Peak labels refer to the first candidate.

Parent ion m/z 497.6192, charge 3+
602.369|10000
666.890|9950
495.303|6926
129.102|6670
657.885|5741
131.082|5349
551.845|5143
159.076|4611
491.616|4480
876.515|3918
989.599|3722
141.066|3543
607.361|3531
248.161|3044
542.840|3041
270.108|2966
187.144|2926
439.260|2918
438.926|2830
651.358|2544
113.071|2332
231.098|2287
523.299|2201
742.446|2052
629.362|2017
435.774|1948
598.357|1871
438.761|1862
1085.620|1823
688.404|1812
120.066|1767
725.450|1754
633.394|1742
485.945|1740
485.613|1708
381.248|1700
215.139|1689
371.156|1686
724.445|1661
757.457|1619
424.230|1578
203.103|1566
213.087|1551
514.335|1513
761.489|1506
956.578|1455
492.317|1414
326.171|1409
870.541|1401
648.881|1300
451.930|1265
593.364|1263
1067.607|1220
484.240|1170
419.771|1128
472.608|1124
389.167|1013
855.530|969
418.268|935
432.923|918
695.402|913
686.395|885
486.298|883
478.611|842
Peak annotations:
- y1 +T, 120.066
- y2 +K, 248.161
- y4 +AV, 418.268
- y6 +SK, 633.394
- y7 +K, 761.489
- y7++, 381.248
- y8 +D, 876.515
- y8++, 438.761
- y9 +I, 989.599
- y9++, 495.303
- y10++ +I, 551.845
- y11++ +T, 602.369
- y12++ +E, 666.890
- y13+++ +T, 478.611
- b2 +GT, 159.076
- b4 +ET, 389.167
- b13++, 686.395
- y9-H2O++, 486.298
- y10-H2O++, 542.840
- y11-H2O++, 593.364
- y12-H2O++, 657.885
- b2-H2O, 141.066
- b3-H2O, 270.108
- b4-H2O, 371.156
- b5-H2O, 484.240
- a2, 131.082
- precursor-H2O+++, 491.616
- TI-CO internal, 187.144
- TE-CO internal, 203.103
- TE-H2O internal, 213.087
- TI internal, 215.139
- TE internal, 231.098
Candidates:
* GTETIIDKSKAVKT (99%)
PTMs: none
Theoretical neutral mass: 1489.8352 Da
Mass error: +0.4 ppm
Bond coverage: 11 of 13
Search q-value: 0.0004
Organism: Homo sapiens
Residues whose order the peaks leave open: S9-K10, A11-V12

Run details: The sample derives from Homo sapiens. Sample conditions: extract: HLA-I bound peptides (immunoprecipitation). The samples were not digested with a protease. These are HCD spectra acquired on Orbitrap Fusion Lumos.